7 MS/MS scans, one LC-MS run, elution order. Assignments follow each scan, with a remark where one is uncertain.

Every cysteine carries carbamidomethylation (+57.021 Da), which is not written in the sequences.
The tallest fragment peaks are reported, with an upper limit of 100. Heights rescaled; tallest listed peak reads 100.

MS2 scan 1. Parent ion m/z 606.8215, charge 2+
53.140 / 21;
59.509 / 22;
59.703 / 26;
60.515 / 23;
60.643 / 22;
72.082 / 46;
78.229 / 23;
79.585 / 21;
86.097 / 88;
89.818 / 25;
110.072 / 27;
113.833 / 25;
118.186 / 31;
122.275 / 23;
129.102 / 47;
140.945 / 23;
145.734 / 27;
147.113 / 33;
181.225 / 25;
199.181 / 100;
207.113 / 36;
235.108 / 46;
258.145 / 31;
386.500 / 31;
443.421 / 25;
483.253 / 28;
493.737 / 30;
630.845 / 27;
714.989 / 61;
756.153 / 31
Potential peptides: no confident match
Observed mass: 1211.628 Da

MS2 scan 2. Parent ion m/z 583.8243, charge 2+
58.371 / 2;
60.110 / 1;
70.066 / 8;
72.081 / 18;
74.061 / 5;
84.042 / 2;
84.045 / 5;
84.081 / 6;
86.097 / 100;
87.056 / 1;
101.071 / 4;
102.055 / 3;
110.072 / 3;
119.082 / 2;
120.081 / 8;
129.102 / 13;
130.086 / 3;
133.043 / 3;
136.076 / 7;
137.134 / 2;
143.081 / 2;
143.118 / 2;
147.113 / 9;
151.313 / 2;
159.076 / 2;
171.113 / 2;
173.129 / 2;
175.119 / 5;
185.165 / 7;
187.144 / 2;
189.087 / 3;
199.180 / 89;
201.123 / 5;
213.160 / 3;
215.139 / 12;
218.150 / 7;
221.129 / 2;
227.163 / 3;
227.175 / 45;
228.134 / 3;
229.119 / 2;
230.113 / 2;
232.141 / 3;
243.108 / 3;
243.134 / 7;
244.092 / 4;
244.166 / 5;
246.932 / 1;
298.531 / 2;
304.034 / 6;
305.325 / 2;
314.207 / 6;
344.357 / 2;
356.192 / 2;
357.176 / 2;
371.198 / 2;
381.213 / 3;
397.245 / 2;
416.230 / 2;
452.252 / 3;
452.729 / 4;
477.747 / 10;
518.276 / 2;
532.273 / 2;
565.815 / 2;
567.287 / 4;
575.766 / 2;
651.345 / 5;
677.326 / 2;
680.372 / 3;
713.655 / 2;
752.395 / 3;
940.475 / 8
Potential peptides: no peptide assigned
Observed mass: 1165.634 Da

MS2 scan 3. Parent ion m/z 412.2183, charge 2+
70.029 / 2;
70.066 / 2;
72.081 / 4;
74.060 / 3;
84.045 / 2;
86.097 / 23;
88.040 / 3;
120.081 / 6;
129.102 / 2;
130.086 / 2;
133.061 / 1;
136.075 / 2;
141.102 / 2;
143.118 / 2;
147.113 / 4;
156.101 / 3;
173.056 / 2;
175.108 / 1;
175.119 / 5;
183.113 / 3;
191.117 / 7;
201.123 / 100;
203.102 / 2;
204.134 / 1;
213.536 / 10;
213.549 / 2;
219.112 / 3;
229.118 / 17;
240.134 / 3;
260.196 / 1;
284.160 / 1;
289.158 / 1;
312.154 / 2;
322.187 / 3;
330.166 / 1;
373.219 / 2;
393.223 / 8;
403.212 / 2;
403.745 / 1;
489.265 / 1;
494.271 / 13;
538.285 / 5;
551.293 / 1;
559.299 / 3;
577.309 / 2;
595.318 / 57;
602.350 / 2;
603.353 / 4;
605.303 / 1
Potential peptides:
1. DITTAFR | fairly high, 85%
Modifications: none
Bonds covered: 5 of 6
Protein: 2-isopropylmalate synthase (CNAG_05496, J9VZR6)
Protein's organism: Cryptococcus neoformans
Observed mass: 822.422 Da
Matched peaks: Imm-T (74.060), Imm-L/I (86.097), a1 (88.040), Imm-F (120.081), internal-TT-CO (175.108), y1 (175.119), internal-AF-CO (191.117), a2 (201.123), internal-TT (203.102), internal-AF (219.112), b2 (229.118), y5-H2O^2+ (289.158), b3-H2O (312.154), y2 (322.187), b3 (330.166), y3 (393.223), prec-H2O^2+ (403.212), y4 (494.271), y5-H2O (577.309), y5 (595.318)

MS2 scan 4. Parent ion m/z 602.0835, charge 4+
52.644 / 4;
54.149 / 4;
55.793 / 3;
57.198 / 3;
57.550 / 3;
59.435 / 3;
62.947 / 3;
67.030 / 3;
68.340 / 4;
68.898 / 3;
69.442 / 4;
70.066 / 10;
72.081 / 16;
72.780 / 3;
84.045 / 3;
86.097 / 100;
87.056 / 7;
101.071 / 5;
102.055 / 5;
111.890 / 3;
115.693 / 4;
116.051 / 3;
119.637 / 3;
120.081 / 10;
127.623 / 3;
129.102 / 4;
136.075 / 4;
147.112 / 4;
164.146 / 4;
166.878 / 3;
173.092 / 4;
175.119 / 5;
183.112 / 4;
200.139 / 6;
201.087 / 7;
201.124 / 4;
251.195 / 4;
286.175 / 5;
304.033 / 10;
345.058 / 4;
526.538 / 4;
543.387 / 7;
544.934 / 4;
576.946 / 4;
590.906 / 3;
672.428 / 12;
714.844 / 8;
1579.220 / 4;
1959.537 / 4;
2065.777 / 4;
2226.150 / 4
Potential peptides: unknown
Observed mass: 2404.305 Da

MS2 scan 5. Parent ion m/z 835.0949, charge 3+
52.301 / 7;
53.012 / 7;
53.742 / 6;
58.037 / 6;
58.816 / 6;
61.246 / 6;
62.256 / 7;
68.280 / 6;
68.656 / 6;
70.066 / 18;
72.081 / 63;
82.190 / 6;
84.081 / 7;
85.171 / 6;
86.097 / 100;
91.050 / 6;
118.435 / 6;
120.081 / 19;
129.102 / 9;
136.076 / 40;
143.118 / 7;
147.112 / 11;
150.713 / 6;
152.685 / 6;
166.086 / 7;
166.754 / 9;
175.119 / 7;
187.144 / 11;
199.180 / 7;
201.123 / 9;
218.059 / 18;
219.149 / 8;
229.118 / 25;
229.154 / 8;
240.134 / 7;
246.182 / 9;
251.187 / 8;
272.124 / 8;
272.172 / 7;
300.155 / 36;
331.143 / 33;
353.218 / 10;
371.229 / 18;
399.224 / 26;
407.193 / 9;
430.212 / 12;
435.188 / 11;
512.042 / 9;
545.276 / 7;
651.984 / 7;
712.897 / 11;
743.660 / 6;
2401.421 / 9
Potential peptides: none found
Observed mass: 2502.263 Da

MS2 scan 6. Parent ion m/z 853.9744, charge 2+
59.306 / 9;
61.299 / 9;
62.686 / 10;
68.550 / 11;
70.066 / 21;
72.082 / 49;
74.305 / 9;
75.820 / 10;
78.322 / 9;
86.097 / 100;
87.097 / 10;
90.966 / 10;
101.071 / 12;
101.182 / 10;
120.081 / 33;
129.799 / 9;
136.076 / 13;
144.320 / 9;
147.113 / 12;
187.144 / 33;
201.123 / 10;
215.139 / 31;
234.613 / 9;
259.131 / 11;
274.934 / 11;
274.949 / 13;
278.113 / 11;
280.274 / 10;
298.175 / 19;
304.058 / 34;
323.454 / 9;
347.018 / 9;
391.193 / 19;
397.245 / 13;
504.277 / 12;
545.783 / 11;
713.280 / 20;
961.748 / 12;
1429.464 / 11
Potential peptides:
1. TITVSQFAELLLSER | low, 55%
Observed mass: 1705.934 Da
Matched peaks: Imm-V (72.082), Imm-L/I (86.097), Imm-Q (101.071), Imm-F (120.081), a2 (187.144), internal-TV (201.123), b2 (215.139), b3-H2O (298.175), y3 (391.193), b4-H2O (397.245), y4 (504.277)

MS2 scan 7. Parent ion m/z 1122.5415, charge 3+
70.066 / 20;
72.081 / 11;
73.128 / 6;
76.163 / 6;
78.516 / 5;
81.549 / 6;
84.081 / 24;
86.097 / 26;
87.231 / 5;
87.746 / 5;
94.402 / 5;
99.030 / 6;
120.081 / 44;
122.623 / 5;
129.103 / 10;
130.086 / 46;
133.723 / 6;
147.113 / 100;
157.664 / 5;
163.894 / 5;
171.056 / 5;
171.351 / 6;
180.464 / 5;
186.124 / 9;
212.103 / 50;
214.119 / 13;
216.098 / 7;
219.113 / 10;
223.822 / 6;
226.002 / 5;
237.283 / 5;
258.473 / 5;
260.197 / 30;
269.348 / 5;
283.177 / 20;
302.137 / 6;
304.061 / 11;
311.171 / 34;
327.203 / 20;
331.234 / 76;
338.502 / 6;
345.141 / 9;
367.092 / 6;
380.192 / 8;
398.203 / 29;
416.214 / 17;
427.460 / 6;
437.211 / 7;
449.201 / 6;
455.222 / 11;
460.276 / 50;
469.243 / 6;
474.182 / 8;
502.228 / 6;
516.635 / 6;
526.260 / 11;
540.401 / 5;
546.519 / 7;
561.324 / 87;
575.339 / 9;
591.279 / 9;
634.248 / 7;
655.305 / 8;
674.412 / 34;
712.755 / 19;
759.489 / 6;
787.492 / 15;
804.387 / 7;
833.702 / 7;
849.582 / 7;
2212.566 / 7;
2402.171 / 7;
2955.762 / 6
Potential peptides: not identified
Observed mass: 3364.603 Da

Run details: Biological source: Cryptococcus neoformans VNI. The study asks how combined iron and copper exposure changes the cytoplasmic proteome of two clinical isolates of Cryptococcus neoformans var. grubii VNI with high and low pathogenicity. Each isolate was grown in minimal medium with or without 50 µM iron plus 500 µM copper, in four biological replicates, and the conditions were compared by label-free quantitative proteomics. Recorded for this sample: strain: clinical isolate 2807 (VNI); material: cytoplasmic protein extract of yeast cells; medium: minimal medium. The protease here was trypsin. The instrument in this experiment was Q Exactive HF.